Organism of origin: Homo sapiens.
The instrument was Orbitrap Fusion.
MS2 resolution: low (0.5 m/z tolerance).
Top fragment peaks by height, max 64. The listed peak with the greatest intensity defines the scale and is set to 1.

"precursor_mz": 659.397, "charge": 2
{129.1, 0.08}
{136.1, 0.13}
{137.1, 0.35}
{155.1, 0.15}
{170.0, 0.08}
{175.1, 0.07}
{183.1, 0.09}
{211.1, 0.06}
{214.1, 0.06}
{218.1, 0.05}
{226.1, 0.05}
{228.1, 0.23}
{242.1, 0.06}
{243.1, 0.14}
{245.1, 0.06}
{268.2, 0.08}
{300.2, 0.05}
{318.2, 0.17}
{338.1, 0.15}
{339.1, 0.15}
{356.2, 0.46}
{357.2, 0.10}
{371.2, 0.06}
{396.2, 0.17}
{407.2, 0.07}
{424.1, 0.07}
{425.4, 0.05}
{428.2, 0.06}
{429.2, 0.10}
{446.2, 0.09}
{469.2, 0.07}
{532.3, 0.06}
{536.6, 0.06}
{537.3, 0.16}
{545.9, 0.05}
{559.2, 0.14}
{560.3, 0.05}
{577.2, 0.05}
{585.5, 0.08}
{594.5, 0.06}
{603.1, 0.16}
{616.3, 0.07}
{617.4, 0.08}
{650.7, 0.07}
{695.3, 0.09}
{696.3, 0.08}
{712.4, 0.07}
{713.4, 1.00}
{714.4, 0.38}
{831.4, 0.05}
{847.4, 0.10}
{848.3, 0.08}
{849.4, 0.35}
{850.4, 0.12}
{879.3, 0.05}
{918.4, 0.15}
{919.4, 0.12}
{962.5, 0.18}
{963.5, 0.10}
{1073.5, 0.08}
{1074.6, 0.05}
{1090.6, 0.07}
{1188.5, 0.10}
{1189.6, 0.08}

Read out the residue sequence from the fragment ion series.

The precursor ion at m/z 659.397 carries charge 2+, so its neutral mass is 1316.779 Da.

y series read C-terminus first; origin at water plus a proton (19.018):
y 155.1: +136.1 = a gap (residues unknown)
y 318.2: +163.1 = Y
y 446.2: +128.0 = K/Q
y 559.2: +113.0 = L/I
y 616.3: +57.1 = G
y 713.4: +97.1 = P
y 849.4: +136.0 = a gap (residues unknown)
y 962.5: +113.1 = L/I
y 1090.6: +128.1 = K/Q
Delta (MH+ - last y): 227.2 = a gap that could be A + R, or K/Q + V, or L/I + N

Take a proton (1.007) as the start and read the b series from the N-terminus:
b2 228.1: +227.1 = a gap that could be A + R, or K/Q + V, or L/I + N
b3 356.2: +128.1 = K/Q
b4 469.2: +113.0 = L/I

Together the steps give (227.1 Da)(K/Q)L(136.0 Da)PGL(K/Q)Y(136.1 Da), with each open stretch written as its mass. L is written for L/I.

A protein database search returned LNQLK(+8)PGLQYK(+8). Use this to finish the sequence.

227.1 = LN (calculated 227.127)
136.0 = K(+8) (calculated 136.109)
136.1 = K(+8) (calculated 136.109)
Peptide mass: 1316.779 Da (calculated).

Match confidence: confident
Annotation:
y6 713.4
b3 356.2
y6 13C 714.4
y1-H2O 137.1
y7 849.4
b2 228.1
y8 962.5
y2 318.2
y10(2+) 603.1
b3-NH3 339.1
y1 155.1
b3-H2O 338.1
y4 559.2
imm Y 136.1
y7 13C 850.4
y3-NH3 429.2
y8 13C 963.5
y3 446.2
y6-H2O 695.3
y9-NH3 1073.5
y9 1090.6
b4 469.2
y5 616.3
y3-H2O 428.2
b2-NH3 211.1
y9(2+) 545.9
y2-H2O 300.2
y7-H2O 831.4
y9-NH3 13C 1074.6
y4 13C 560.3